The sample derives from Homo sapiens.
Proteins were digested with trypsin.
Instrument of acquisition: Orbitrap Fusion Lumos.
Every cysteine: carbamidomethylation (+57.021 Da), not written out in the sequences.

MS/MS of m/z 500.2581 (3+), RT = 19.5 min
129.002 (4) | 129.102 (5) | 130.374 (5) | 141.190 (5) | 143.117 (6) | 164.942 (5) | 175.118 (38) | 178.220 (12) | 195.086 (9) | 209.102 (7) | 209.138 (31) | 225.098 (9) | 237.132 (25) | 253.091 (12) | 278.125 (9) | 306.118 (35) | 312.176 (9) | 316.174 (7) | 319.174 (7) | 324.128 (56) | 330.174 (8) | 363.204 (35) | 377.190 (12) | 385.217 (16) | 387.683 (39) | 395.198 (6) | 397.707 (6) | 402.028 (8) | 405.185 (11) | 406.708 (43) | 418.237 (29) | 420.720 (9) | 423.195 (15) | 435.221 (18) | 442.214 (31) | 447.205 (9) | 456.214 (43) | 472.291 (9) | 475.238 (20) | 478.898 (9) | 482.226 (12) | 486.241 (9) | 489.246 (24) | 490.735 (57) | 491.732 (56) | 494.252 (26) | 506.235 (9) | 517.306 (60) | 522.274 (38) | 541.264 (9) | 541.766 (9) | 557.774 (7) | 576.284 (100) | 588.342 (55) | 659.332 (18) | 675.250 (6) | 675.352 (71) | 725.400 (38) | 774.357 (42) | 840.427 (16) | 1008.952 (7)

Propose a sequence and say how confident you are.
RVEHHDHAVVSGR
Assignment confidence: 0.99
Lower-ranked matches: -

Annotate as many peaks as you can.
y1 at 175.118; int. HA at 209.102; int. HD-CO at 225.098; int. HD at 253.091; y3 at 319.174; int. DHA at 324.128; b5²⁺ at 330.174; y7²⁺ at 363.204; b3 at 385.217; b6²⁺ at 387.683; y4 at 418.237; y8²⁺ at 420.720; int. DHAV at 423.195; b7-H2O²⁺ at 447.205; b7²⁺ at 456.214; y9²⁺ at 489.246; b8²⁺ at 491.732; precursor-H2O³⁺ at 494.252; y5 at 517.306; b4 at 522.274; b9²⁺ at 541.264; b9²⁺ iso1 at 541.766; y10²⁺ at 557.774; y6 at 588.342; b5 at 659.332; y7 at 725.400; b6 at 774.357; y8 at 840.427

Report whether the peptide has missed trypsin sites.
1, on the C-terminal side of R1.

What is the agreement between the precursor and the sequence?
By calculation the m/z is 500.2589, which means an error of -1.6 ppm.